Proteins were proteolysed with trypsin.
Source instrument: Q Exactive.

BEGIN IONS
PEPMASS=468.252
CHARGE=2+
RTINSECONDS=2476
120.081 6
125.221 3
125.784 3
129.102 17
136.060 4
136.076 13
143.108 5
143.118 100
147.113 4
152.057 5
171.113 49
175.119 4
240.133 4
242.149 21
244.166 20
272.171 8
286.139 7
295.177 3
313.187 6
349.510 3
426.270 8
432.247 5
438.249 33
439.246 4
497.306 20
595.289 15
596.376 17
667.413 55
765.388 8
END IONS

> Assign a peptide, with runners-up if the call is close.
AVAVALS(+79.97)PK
Probability correct: 0.99
Alternative assignments: -

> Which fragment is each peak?
a2 143.118, y7-H3PO4 667.413, b2 171.113, b3 242.149, y5-H3PO4 497.306, y2 244.166, y6-H3PO4 596.376, y1-H2O 129.102, y5 595.289, y4-H3PO4 426.270, y7 765.388, y3-H3PO4 313.187, y1 147.113

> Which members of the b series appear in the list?
b2 and b3.